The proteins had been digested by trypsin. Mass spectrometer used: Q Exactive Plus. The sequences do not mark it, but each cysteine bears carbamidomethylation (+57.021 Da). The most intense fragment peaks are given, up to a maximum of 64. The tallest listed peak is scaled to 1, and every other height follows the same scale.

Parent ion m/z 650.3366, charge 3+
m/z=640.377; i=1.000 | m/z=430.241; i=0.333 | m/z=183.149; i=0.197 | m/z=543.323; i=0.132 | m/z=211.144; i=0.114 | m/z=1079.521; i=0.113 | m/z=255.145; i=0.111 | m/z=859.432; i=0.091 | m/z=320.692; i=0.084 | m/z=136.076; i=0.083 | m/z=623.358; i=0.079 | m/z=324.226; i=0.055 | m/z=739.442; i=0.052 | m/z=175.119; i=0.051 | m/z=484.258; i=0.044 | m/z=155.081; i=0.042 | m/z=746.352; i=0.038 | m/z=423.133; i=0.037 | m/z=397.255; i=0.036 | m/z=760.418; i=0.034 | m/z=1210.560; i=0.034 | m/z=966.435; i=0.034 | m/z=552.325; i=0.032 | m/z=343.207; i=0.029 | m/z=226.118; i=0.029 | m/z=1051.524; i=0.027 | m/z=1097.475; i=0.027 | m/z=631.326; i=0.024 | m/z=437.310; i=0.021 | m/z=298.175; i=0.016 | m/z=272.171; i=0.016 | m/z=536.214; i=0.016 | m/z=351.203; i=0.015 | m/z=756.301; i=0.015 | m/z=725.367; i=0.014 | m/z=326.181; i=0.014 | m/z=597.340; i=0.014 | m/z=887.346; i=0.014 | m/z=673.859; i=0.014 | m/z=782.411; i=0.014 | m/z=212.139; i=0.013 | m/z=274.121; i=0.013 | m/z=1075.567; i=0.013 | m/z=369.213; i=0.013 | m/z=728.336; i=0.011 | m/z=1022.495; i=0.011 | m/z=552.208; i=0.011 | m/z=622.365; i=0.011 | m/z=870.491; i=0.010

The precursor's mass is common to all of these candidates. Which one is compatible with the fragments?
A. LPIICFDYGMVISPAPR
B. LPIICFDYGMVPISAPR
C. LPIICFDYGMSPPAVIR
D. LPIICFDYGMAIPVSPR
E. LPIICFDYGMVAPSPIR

B; LPIICFDYGMVPISAPR.

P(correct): 99%
Assignments: imm(Y) (136.08), y1 (175.12), a2 (183.15), b2 (211.14), y2-NH3 (255.15), y2 (272.17), int IC (274.12), int PIS (298.18), y6^2+ (320.69), b3 (324.23), y3-NH3 (326.18), y3 (343.21), int PISA (369.21), int CFD (423.13), y4 (430.24), b4 (437.31), int PIIC (484.26), int ICFD (536.21), y5 (543.32), b5 (597.34), y6-H2O (622.37), y6-NH3 (623.36), int PIICF (631.33), y6 (640.38), y7 (739.44), int PIICFD (746.35), b7 (859.43), y8 (870.49), b8 (1022.50), a9 (1051.52), b9 (1079.52), b10 (1210.56)